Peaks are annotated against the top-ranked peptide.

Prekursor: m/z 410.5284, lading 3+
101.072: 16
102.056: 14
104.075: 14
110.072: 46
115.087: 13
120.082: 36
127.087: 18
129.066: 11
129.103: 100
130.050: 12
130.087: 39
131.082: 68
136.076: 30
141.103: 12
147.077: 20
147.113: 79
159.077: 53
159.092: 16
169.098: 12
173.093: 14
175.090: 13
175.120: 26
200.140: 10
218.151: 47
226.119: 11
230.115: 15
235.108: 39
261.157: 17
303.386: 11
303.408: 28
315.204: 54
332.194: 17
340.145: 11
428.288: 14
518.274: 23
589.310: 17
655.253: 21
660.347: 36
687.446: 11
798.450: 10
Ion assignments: 102.056 [imm(E)], 110.072 [imm(H)], 129.103 [y1-18], 130.087 [y1-17], 147.113 [y1], 175.090 [a2], 200.140 [y2-18], 218.151 [y2], 315.204 [y3], 340.145 [b3], 428.288 [y4], 655.253 [b6]
Peptide matches:
1) AMHEGEM(+15.99)LPAK (0.99)
Mods: oxidation on M7; Chemical formula: C51H84N14O17S2; Calculated monoisotopic mass: 1228.5580 Da; Precursor error: +4.3 ppm; Share of listed intensity explained: 43%; Bonds covered: 6 of 10
Likely also present: SAAAWANK (2+, m/z 409.71): 159.077 [b2], 230.115 [b3], 261.157 [y2], 332.194 [y3], 518.274 [y4], 589.310 [y5], 660.347 [y6]

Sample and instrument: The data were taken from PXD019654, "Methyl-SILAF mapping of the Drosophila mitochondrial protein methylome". The sample analysed here came from Drosophila melanogaster. Enzyme: trypsin. Ion dissociation was performed by HCD.